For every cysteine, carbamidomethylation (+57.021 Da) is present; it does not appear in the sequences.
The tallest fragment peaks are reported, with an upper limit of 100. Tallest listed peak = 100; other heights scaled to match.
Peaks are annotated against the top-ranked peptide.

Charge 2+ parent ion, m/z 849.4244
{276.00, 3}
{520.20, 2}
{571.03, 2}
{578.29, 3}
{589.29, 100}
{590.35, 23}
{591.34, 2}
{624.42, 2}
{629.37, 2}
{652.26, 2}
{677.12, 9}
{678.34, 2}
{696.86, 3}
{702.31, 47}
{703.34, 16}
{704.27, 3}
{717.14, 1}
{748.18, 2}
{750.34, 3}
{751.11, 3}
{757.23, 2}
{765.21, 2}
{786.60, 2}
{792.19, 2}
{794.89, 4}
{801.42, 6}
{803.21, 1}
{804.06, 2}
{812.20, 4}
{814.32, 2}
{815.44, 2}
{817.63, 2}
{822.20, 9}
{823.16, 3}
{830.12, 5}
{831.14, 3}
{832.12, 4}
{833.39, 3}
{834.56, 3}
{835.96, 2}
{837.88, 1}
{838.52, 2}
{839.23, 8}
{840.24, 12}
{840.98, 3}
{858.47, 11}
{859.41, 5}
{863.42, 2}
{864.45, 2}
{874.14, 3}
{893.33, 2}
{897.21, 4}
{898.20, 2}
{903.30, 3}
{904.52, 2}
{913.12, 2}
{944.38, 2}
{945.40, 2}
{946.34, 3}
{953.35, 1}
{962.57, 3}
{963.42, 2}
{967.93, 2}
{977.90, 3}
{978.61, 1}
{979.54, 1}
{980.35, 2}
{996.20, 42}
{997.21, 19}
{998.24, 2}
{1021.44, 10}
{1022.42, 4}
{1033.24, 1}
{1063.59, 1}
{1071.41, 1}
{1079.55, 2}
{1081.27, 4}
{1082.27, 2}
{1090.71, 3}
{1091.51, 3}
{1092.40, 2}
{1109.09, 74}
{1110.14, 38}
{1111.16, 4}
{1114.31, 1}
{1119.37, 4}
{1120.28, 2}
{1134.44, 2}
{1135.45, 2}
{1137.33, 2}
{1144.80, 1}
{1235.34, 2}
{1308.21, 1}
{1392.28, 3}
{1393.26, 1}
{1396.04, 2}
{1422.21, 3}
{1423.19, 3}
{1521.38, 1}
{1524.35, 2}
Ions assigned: y2 = 276.00; y5 = 589.29; y6 = 702.31; y7 = 801.42; y8 = 858.47; y9 = 1021.44; y12^2 = 696.86; b6 = 677.12; b8 = 897.21; b9 = 996.20; b7-H2O = 822.20; y5 M+1 = 590.35; y6 M+1 = 703.34; b7-H2O M+1 = 823.16; y8 M+1 = 859.41; b8 M+1 = 898.20; b9 M+1 = 997.21; y9 M+1 = 1022.42
Possible identities: {"YAAEELYGVIPTDTR": 0.99}
Modifications: none
Monoisotopic mass: 1696.8308 Da
Intensity explained: 51%
Bond coverage: 7 of 14
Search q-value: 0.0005
Precursor neutral mass: 1696.834 Da
Residues whose order the peaks leave open: Y1-A3, E4-L6, P11-D13, T14-R15

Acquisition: Peptides were generated by digestion with trypsin. Instrument: LTQ Orbitrap. Expect fragment mass errors of up to 0.5 m/z.